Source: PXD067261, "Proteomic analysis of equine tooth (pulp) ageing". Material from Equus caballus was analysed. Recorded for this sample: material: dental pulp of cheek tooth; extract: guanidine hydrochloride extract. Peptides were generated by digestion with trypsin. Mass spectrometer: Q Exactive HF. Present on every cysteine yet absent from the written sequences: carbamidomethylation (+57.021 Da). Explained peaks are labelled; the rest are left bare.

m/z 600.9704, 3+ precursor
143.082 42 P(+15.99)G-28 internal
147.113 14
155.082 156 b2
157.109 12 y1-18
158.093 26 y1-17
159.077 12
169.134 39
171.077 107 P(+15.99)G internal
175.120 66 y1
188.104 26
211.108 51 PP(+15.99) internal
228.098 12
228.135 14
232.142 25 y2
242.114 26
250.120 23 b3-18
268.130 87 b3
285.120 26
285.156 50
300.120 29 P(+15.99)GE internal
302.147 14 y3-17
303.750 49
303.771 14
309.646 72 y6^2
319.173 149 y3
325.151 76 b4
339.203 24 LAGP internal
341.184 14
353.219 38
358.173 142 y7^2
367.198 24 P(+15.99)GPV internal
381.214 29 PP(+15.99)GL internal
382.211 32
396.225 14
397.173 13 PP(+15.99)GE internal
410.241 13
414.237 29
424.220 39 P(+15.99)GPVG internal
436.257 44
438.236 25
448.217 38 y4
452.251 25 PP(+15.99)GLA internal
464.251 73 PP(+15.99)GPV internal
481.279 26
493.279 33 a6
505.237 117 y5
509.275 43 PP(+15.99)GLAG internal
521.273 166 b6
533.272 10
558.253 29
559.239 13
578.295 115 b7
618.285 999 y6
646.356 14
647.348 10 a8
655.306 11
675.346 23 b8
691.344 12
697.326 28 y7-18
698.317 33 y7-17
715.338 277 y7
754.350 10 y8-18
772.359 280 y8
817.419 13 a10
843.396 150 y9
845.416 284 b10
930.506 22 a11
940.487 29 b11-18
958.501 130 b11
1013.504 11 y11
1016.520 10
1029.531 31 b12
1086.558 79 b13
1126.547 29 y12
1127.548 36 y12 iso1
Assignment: GPP(+15.99)GPVGPP(+15.99)GLAGPP(+15.99)GESGR [0.65]; GP(+15.99)PGPVGPP(+15.99)GLAGPP(+15.99)GESGR [0.05]; anything else [0.30]